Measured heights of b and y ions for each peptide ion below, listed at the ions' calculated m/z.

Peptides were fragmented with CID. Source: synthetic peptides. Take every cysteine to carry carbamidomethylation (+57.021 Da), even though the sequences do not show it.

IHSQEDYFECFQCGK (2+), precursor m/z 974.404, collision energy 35
338.182 = 50 = b3
364.165 = 100 = y3
466.241 = 40 = b4
492.223 = 50 = y4
595.283 = 90 = b5
639.292 = 130 = y5
710.310 = 230 = b6
792.825 = 10 = b12++
799.323 = 380 = y6
805.816 = 10 = y12++
849.332 = 60 = y13++
872.840 = 20 = b13++
873.374 = 210 = b7
901.351 = 20 = b14++
917.862 = 490 = y14++
928.365 = 380 = y7
1020.442 = 210 = b8
1075.434 = 390 = y8
1149.485 = 300 = b9
1238.497 = 569 = y9
1309.515 = 130 = b10
1353.524 = 330 = y10
1456.584 = 130 = b11
1482.566 = 210 = y11
1584.642 = 150 = b12
1610.625 = 280 = y12
1697.657 = 999 = y13
1744.673 = 50 = b13
1801.694 = 10 = b14

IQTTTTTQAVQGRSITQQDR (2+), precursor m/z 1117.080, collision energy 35
418.204 = 73 = y3
546.263 = 317 = y4
644.342 = 97 = y11++
646.341 = 49 = b6
647.311 = 341 = y5
679.860 = 244 = y12++
743.890 = 171 = y13++
747.388 = 73 = b7
760.395 = 317 = y6
794.414 = 122 = y14++
844.937 = 219 = y15++
847.427 = 999 = y7
875.447 = 73 = b8
895.461 = 97 = y16++
945.985 = 146 = y17++
946.484 = 268 = b9
972.511 = 97 = b18++
996.509 = 317 = y18++
1003.528 = 219 = y8
1045.552 = 122 = b10
1173.611 = 146 = b11
1188.608 = 24 = y10
1287.676 = 24 = y11
1358.714 = 122 = y12
1386.734 = 487 = b13
1473.766 = 73 = b14
1486.772 = 24 = y13
1586.850 = 341 = b15
1587.820 = 219 = y14
1687.897 = 122 = b16
1688.867 = 244 = y15
1789.915 = 49 = y16
1815.956 = 195 = b17
1944.015 = 49 = b18

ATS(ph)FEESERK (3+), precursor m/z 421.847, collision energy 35
147.113 = 20 = y1
152.111 = 30 = y2++
173.092 = 170 = b2
216.632 = 10 = y3++
260.148 = 180 = y4++
303.214 = 40 = y2
324.669 = 140 = y5++
340.090 = 30 = b3
389.190 = 509 = y6++
432.257 = 20 = y3
462.725 = 230 = y7++
487.159 = 20 = b4
519.289 = 60 = y4
546.224 = 999 = y8++
559.214 = 50 = b9++
596.748 = 210 = y9++
616.201 = 30 = b5
648.331 = 30 = y5
745.244 = 10 = b6

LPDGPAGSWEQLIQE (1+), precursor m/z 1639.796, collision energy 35
608.304 = 20 = b7
695.336 = 30 = b8
881.415 = 50 = b9
1010.458 = 200 = b10
1089.521 = 20 = y9
1138.516 = 460 = b11
1251.600 = 699 = b12
1257.611 = 70 = y11
1314.632 = 529 = y12
1364.684 = 999 = b13
1429.659 = 30 = y13
1492.743 = 679 = b14
1526.712 = 160 = y14

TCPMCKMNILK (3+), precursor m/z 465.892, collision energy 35
262.086 = 90 = b2
453.749 = 10 = y7++
567.795 = 999 = y9++
647.811 = 30 = y10++

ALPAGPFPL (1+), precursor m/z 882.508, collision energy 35
473.276 = 40 = y4
530.297 = 110 = y5
654.361 = 210 = b7
698.387 = 999 = y7
751.414 = 20 = b8

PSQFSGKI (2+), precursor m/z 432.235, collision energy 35
132.102 = 173 = y1
185.092 = 500 = b2
260.197 = 154 = y2
276.163 = 288 = y5++
313.151 = 461 = b3
317.218 = 269 = y3
340.192 = 58 = y6++
366.687 = 423 = b7++
383.708 = 38 = y7++
404.250 = 615 = y4
460.219 = 461 = b4
547.251 = 269 = b5
551.319 = 999 = y5
604.273 = 269 = b6
679.377 = 980 = y6
732.367 = 884 = b7
766.409 = 941 = y7

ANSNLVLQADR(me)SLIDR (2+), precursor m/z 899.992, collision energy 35
273.119 = 10 = b3
290.146 = 20 = y2
387.162 = 70 = b4
403.230 = 30 = y3
480.267 = 10 = y8++
500.246 = 80 = b5
516.314 = 50 = y4
544.296 = 20 = y9++
599.315 = 400 = b6
600.838 = 10 = y10++
603.346 = 180 = y5
642.339 = 10 = b12++
650.373 = 30 = y11++
706.915 = 50 = y12++
712.399 = 40 = b7
755.423 = 549 = b14++
763.936 = 60 = y13++
773.463 = 240 = y6
807.452 = 120 = y14++
812.936 = 20 = b15++
840.457 = 70 = b8
864.474 = 40 = y15++
911.495 = 60 = b9
959.527 = 10 = y8
1026.521 = 180 = b10
1196.638 = 80 = b11
1200.670 = 10 = y10
1283.670 = 50 = b12
1396.754 = 70 = b13
1509.838 = 70 = b14
1526.865 = 20 = y13
1624.865 = 999 = b15